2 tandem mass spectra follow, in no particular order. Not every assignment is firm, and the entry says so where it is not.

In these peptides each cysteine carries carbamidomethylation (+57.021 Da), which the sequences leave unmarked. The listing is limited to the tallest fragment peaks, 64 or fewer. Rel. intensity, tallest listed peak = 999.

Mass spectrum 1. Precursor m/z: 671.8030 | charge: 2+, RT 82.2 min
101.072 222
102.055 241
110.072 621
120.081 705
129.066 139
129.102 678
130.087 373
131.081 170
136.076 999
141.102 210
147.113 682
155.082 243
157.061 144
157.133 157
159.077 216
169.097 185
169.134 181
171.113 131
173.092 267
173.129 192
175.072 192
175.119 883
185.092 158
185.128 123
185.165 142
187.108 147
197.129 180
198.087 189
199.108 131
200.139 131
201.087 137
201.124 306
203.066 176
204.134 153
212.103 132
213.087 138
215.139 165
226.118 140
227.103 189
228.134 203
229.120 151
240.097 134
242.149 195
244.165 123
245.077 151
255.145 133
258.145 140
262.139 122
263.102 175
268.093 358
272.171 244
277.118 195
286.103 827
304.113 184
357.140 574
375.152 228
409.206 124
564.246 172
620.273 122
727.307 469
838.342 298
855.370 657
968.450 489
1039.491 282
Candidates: not identified

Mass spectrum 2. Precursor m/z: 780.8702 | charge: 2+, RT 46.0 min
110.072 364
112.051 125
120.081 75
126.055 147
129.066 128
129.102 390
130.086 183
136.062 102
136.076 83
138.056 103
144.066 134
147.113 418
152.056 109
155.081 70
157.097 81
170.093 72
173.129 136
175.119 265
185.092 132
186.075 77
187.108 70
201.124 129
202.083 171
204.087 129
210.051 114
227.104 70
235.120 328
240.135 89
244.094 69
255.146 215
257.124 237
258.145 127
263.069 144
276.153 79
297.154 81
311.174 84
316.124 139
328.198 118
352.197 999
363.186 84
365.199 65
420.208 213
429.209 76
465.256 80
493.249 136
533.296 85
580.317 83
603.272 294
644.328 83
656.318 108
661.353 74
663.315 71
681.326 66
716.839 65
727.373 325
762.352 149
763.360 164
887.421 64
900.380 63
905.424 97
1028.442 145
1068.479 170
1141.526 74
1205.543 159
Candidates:
- GAAGVHYEDQLGSEK (0.99)
Matched intensity: 42% | Protein: Bifunctional glyoxylate cycle protein (icl-1, Q10663)
Matched peaks: 147.113 y1, 276.153 y2, 363.186 y3, 420.208 y4, 533.296 y5, 661.353 y6, 905.424 y8, 1068.479 y9, 1205.543 y10, 603.272 y10++, 681.326 y12++, 716.839 y13++, 129.066 b2, 257.124 b4, 493.249 b6, 656.318 b7, 900.380 b9, 1028.442 b10, 1141.526 b11, 129.102 y1-H2O, 130.086 y1-NH3, 258.145 y2-H2O, 644.328 y6-NH3, 887.421 y8-H2O, 465.256 a6, 110.072 imm H, 136.076 imm Y

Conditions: Organisms in this study: Caenorhabditis elegans and Homo sapiens. The protease used was trypsin. Fragmentation by HCD; spectra measured on Q Exactive HF.